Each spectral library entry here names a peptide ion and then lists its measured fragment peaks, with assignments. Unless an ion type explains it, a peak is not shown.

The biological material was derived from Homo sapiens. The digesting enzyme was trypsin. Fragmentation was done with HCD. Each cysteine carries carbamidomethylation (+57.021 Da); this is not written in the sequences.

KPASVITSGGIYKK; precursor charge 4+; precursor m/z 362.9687
[483.296, 100] b5
[129.103, 52] y1-H2O
[665.401, 42] y6
[292.167, 35] internal-YK
[161.093, 27] internal-TS-CO
[366.215, 26] b4-H2O
[752.435, 26] y7
[465.286, 25] b5-H2O
[384.226, 21] b4
[438.274, 20] y3
[147.114, 18] y1
[189.088, 16] internal-TS
[226.157, 15] b2
[279.183, 15] b3-H2O
[130.087, 14] y1-NH3
[238.119, 12] internal-PAS-H2O
[169.098, 12] internal-PA
[136.077, 12] immonium Y
[608.381, 11] y5
[141.103, 11] internal-PA-CO
[355.200, 10] internal-PASV
[275.209, 10] y2
[256.131, 10] internal-PAS
[297.194, 9] b3
[228.135, 8] internal-GGI
[596.376, 8] b6
[209.130, 7] b2-NH3
[376.722, 6] y7++
[145.061, 6] internal-SG
[551.360, 6] y4
[171.077, 6] internal-TS-H2O
[455.302, 6] a5
[257.199, 5] y2-H2O
Confidence: secure

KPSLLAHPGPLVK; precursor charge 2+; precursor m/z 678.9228
[610.397, 100] b6
[747.457, 64] b7
[1228.754, 28] y12
[226.157, 24] b2
[1131.698, 23] y11
[464.290, 22] internal-PGPLV
[614.880, 21] y12++
[670.422, 20] parent-H2O++ iso1
[818.495, 20] y8
[129.103, 19] y1-H2O
[931.581, 19] y9
[365.221, 15] internal-PGPL
[619.361, 14] internal-PSLLAH
[729.446, 13] b7-H2O
[669.922, 13] parent-H2O++
[456.322, 12] y4
[605.875, 11] b12++
[298.179, 10] internal-PSL
[246.183, 10] y2
[513.343, 9] y5
[539.360, 9] b5
[1044.665, 9] y10
[209.131, 8] b2-NH3
[147.114, 8] y1
[556.340, 8] b11++
[719.462, 8] a7
[280.167, 7] internal-PSL-H2O
[1210.737, 7] b12
[482.301, 7] internal-PSLLA
[426.274, 6] b4
[185.094, 5] internal-PS
[901.535, 5] b9
[1112.680, 4] b11 iso1
[110.072, 4] immonium H
[411.262, 4] internal-PSLL
[130.087, 4] y1-NH3
[211.145, 4] internal-PL
[1211.722, 4] y12-NH3
[183.150, 4] internal-PL-CO
[167.083, 3] internal-PS-H2O
[208.147, 3] b2-H2O
[155.083, 3] internal-PG
[1111.672, 3] b11
[252.136, 3] internal-PGP
[511.365, 3] a5
[310.216, 3] internal-PLV
[566.356, 2] y11++
Confidence: secure